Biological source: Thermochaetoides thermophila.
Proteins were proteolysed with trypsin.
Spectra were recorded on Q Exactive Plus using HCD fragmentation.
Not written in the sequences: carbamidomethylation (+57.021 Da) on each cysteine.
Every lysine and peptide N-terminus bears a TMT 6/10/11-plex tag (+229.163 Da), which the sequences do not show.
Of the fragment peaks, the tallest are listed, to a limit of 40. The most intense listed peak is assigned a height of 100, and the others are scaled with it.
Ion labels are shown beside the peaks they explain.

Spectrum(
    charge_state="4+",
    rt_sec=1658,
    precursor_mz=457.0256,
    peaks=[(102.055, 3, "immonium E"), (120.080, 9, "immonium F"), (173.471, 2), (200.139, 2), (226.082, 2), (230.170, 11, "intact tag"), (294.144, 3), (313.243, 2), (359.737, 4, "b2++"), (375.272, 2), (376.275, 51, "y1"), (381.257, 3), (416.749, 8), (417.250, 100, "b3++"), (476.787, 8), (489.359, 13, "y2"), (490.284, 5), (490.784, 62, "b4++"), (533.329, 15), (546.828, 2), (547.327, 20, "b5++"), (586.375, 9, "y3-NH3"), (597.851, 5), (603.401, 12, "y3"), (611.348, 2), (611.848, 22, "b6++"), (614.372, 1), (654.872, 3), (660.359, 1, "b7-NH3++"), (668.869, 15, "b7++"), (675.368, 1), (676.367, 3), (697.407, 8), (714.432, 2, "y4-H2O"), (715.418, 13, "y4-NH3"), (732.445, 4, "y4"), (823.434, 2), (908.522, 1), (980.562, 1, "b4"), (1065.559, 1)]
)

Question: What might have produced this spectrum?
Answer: MKDFIENLK
Match confidence: high, 99%
Runners-up: none found

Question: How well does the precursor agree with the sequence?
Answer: The calculated value is m/z 457.0270, and the resulting error is -3.0 ppm.

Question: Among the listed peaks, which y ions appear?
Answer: y1, y2, y3 and y4.